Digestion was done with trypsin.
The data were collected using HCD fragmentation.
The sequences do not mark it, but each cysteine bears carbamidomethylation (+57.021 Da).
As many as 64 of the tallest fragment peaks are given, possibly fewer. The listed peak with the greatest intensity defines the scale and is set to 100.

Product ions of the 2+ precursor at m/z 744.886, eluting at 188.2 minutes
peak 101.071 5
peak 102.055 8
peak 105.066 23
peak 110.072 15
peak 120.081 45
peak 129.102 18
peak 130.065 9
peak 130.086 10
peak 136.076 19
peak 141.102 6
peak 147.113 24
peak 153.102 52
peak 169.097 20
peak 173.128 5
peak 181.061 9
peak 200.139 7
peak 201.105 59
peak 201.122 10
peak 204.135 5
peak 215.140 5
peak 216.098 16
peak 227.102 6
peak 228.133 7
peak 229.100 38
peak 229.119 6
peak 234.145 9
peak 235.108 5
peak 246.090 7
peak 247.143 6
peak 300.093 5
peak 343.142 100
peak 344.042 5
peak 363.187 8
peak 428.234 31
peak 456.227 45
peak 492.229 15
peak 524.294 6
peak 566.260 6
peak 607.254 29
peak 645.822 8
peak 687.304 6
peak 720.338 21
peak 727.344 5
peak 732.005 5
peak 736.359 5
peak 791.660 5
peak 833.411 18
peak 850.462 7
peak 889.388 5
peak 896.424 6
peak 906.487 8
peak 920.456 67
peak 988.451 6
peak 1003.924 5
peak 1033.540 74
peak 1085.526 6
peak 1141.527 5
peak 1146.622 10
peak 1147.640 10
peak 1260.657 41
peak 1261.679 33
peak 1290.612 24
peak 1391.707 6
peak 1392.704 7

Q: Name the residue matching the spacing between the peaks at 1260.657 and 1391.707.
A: The distance between the peaks is 131.050, which fits the residue mass of methionine (M), 131.040.

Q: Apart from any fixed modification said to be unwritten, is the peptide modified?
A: Modifications to report: none.

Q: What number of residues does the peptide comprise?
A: 13 residues in total.

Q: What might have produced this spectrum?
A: PMNIISLIDEESK, 0.99

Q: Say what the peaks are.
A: immonium E 102.06 | y1-H2O 129.10 | y1-NH3 130.09 | y1 147.11 | IS-CO internal 173.13 | NI-CO internal 200.14 | a2 201.11 | IS internal 201.12 | NI internal 228.13 | b2 229.10 | ID internal 229.12 | y2 234.15 | MN internal 246.09 | b3 343.14 | y3 363.19 | a4 428.23 | b4 456.23 | y4 492.23 | y5 607.25 | y6 720.34 | y8 920.46 | y9 1033.54 | y10 1146.62 | y11 1260.66 | y12 1391.71 | y12 13C 1392.70

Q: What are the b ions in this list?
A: b2, b3 and b4.

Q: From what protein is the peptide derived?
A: Unconventional myosin-VIIa (MYO7A, Q13402), residues 503 to 515.

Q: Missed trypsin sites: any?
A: No.